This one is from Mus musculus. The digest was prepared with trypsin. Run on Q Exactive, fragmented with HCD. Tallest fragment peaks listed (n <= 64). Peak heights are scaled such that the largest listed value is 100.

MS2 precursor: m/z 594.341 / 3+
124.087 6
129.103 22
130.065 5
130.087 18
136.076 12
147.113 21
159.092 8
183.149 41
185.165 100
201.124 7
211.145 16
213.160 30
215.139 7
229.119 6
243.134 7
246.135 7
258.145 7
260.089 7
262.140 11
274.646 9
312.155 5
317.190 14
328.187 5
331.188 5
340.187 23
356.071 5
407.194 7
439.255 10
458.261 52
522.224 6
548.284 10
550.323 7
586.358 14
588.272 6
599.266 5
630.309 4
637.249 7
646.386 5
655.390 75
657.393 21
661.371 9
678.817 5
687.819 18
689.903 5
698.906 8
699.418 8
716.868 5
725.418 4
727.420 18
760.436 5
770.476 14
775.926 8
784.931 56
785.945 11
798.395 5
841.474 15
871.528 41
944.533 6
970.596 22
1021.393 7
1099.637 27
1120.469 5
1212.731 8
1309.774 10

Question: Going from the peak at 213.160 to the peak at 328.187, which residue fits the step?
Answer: That is a gap of 115.027, so it matches aspartate (D) (residue mass 115.027).

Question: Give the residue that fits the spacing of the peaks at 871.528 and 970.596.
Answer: Difference 99.068, in line with valine (V) (residue mass 99.068).

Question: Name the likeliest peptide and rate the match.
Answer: VLDGSPIEVTLAKPVDK
Certainty: 0.99

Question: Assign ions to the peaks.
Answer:
| m/z | ion |
|---|---|
| 129.10 | y(1)-H2O |
| 130.09 | y(1)-NH3 |
| 147.11 | y(1) |
| 183.15 | internal-PI-CO |
| 185.17 | a(2) |
| 201.12 | internal-VT |
| 211.15 | internal-PI |
| 213.16 | b(2) |
| 215.14 | internal-TL |
| 229.12 | internal-LD |
| 243.13 | internal-IE |
| 260.09 | internal-DGS |
| 262.14 | y(2) |
| 312.16 | internal-PVD |
| 328.19 | b(3) |
| 340.19 | internal-PIE |
| 439.26 | internal-PIEV |
| 458.26 | y(4) |
| 550.32 | y(10)++ |
| 586.36 | y(5) |
| 646.39 | y(12)-H2O++ |
| 655.39 | y(12)++ |
| 657.39 | y(6) |
| 689.90 | y(13)-H2O++ |
| 698.91 | y(13)++ |
| 727.42 | y(14)++ |
| 760.44 | b(15)++ |
| 770.48 | y(7) |
| 775.93 | y(15)-H2O++ |
| 784.93 | y(15)++ |
| 841.47 | y(16)++ |
| 871.53 | y(8) |
| 970.60 | y(9) |
| 1099.64 | y(10) |
| 1212.73 | y(11) |
| 1309.77 | y(12) |

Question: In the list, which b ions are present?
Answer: b2, b3 and b15.

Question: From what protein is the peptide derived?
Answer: APOBEC1 complementation factor (A1cf, Q5YD48), residues 290 to 306.

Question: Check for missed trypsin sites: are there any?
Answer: It has none.